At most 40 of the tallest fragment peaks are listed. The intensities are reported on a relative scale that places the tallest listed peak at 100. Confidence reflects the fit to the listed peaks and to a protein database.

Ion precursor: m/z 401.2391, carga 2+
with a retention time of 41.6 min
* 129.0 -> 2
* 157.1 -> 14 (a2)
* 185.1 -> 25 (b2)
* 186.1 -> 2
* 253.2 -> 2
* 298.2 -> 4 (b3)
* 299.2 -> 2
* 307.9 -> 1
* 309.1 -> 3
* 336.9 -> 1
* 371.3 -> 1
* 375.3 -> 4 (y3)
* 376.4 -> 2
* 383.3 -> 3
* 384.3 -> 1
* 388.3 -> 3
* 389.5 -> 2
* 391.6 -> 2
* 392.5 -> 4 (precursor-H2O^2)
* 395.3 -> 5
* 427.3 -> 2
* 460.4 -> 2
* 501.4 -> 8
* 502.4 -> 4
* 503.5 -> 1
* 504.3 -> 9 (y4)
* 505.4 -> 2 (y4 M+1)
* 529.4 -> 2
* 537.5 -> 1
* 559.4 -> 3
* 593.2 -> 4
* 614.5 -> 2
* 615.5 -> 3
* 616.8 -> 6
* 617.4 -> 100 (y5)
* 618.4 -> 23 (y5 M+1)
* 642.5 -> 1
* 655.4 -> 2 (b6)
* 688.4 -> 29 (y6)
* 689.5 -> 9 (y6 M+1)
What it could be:
#1 IALEIDK, 0.99
Formula: C36H64N8O12
Explained intensity: 76%
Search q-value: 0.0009
Residues the ladder does not order: I5-D6

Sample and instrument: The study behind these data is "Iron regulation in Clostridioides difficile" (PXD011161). In terms of species, the sample is from Clostridioides difficile 050-P50-2011. Sample details: material: cells (cytoplasmic proteome); genotype: wild type; treatment: high iron; dose: 15 µM iron; time: exponential growth phase; medium: Clostridium difficile minimal medium (CDMM). Proteins were subjected to digestion with trypsin. MS2 spectra: CID, acquired on LTQ Orbitrap Elite. Low-resolution MS/MS; allow 0.5 m/z on fragment masses.